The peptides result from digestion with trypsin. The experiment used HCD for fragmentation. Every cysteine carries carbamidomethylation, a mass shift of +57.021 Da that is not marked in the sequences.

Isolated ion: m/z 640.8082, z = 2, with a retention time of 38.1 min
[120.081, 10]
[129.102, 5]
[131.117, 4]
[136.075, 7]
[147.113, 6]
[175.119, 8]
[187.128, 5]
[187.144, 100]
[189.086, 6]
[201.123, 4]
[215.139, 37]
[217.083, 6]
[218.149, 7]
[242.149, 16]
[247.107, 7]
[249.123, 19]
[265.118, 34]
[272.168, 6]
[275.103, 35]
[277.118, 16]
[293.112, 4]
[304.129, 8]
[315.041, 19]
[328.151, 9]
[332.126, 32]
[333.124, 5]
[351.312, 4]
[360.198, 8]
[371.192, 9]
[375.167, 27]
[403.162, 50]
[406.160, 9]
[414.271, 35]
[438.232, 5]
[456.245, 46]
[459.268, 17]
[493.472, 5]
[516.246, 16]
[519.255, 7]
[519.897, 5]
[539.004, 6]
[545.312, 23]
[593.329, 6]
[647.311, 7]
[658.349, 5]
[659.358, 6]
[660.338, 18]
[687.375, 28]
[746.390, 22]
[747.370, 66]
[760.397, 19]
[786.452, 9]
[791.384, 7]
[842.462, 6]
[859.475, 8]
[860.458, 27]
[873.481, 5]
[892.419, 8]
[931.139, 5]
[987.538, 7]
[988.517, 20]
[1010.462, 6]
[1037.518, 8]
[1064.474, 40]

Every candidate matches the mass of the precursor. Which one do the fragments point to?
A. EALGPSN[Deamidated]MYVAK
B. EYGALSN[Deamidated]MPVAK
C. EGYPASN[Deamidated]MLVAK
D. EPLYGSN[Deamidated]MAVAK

B: EYGALSN[Deamidated]MPVAK. The b and y ion matches total 3 for A, 9 for B, 2 for C and 3 for D.

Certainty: very likely
Ions assigned:
* 129.102 = y1-H2O
* 136.075 = Y immonium
* 147.113 = y1
* 201.123 = y2-NH3
* 218.149 = y2
* 242.149 = int. GAL
* 265.118 = a2
* 275.103 = b2-H2O
* 293.112 = b2
* 332.126 = b3-H2O
* 403.162 = b4-H2O
* 414.271 = y4
* 516.246 = b5-H2O
* 545.312 = y5
* 660.338 = y6
* 747.370 = y7
* 860.458 = y8
* 988.517 = y10